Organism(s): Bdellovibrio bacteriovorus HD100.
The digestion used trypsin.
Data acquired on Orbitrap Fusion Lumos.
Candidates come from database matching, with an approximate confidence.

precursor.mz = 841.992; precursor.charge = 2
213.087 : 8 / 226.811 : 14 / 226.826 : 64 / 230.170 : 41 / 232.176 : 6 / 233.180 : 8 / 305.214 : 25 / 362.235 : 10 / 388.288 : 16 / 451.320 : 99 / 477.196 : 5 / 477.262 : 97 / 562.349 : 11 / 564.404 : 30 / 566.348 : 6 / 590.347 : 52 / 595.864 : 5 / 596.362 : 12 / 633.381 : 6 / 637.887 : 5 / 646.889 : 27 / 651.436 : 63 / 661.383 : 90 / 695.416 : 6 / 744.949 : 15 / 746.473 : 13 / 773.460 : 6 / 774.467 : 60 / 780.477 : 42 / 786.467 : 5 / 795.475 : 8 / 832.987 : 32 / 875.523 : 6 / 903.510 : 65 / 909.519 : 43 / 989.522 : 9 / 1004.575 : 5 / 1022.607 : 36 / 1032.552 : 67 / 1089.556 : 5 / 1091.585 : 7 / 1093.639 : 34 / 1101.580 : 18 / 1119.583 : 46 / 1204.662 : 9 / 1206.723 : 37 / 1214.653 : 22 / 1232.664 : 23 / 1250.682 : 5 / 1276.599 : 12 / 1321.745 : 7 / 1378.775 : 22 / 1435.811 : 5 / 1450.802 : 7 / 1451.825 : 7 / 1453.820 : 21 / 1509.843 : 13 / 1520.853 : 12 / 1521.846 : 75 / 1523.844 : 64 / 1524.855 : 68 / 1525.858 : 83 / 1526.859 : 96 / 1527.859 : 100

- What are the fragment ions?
    451.320 y1 +K[TMTpro]
  564.404 y2 +L
  651.436 y3 +S
  780.477 y4 +E
  909.519 y5 +E
  1022.607 y6 +L
  1093.639 y7 +A
  1206.723 y8 +L
  1321.745 y9 +D
  362.235 b1 +[TMTpro]-G
  477.262 b2 +D
  590.347 b3 +L
  661.383 b4 +A
  774.467 b5 +L
  903.510 b6 +E
  1032.552 b7 +E
  1119.583 b8 +S
  1232.664 b9 +L
  1101.580 b8-H2O
  1214.653 b9-H2O
  562.349 a3
  746.473 a5
  1091.585 a8
  832.987 precursor-H2O^2+
  305.214 intact tag

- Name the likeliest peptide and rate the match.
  {"[TMTpro]-GDLALEESLK[TMTpro]": 0.99}

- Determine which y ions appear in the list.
  y1, y2, y3, y4, y5, y6, y7, y8 and y9.